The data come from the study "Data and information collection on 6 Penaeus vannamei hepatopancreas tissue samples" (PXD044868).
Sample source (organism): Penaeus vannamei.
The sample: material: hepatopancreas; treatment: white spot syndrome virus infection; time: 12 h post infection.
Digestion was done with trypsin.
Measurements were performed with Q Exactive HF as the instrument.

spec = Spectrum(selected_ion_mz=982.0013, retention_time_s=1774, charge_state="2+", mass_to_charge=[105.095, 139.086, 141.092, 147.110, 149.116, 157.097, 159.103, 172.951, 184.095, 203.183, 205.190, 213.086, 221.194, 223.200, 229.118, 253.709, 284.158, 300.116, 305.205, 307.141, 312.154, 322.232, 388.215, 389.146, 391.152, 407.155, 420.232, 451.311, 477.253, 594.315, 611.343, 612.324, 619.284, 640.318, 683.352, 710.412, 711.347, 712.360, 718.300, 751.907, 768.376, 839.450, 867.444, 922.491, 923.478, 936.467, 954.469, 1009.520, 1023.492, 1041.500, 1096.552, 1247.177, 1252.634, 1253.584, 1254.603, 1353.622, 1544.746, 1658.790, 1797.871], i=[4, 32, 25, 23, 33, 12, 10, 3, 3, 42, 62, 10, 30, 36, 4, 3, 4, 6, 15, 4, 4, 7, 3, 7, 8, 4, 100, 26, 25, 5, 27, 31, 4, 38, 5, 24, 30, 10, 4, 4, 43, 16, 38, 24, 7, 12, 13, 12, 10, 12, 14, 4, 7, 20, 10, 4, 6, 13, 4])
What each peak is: 451.311 = y1, 611.343 = y2, 710.412 = y3, 922.491 = y5, 1009.520 = y6, 1096.552 = y7, 1252.634 = y9, 420.232 = b1, 477.253 = b2, 640.318 = b3, 711.347 = b4, 768.376 = b5, 867.444 = b6, 954.469 = b7, 1041.500 = b8, 1253.584 = b10, 594.315 = y2-NH3, 936.467 = b7-H2O, 1023.492 = b8-H2O, 612.324 = a3, 839.450 = a6, 157.097 = int. GV, 213.086 = int. PD, 300.116 = int. SPD, 312.154 = int. PDV
Match: (+304.21)-DGYAGVSSPDVC(+57.02)K(+304.21), 99%
Formula: C70[13C]14H135N21[15N]2O28S
Theoretical neutral mass: 1961.9978 Da
Mass error: -5.0 ppm
Cleavages seen: 11 of 12
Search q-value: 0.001
Protein: Uncharacterized protein (C7M84_008171, A0A3R7MZJ7)
Neutral mass: 1961.988 Da
Order taken from the database: P9-D10